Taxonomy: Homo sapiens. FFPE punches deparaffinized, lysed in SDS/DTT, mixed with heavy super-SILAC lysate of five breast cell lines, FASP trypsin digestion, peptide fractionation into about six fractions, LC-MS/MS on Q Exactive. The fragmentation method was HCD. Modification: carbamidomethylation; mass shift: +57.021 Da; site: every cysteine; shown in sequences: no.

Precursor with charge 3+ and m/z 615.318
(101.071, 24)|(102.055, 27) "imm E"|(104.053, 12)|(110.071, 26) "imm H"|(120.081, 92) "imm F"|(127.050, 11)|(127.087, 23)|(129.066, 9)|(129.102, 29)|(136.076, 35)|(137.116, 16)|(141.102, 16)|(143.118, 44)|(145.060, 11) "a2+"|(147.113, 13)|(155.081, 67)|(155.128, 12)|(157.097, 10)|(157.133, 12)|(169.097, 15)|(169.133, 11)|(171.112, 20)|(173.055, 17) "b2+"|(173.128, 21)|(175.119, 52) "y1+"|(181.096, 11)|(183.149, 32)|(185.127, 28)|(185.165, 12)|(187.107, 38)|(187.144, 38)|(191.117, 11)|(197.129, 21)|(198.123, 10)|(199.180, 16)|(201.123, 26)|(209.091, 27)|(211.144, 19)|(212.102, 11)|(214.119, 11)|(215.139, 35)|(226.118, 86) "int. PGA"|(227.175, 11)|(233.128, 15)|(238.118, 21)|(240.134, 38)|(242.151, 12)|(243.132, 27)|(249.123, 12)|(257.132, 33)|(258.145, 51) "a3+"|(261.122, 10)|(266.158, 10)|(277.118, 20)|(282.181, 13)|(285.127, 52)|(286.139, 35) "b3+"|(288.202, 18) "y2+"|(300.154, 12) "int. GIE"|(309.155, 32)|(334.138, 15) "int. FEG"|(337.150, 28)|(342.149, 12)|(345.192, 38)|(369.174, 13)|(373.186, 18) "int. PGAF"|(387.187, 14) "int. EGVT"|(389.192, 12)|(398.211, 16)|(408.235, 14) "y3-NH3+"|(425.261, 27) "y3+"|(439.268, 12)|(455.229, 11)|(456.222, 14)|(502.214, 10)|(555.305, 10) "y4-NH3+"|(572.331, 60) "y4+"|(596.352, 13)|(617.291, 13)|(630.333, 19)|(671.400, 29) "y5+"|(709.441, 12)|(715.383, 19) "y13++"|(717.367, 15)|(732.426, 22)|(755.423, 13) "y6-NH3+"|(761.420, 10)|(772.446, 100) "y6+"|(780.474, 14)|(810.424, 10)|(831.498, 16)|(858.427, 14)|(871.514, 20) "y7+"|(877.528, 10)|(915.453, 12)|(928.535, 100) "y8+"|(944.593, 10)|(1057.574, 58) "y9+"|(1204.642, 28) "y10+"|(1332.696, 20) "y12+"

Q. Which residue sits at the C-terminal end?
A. Arginine, symbol R.

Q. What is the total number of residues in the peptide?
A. Its length is 17 residues.

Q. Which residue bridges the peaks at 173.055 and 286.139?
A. Between the peaks lies a gap of 113.084, matching leucine or isoleucine (L/I), for which the residue mass is 113.084.

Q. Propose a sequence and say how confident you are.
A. N(+0.98)GIEPGAFEGVTVFHIR - 99%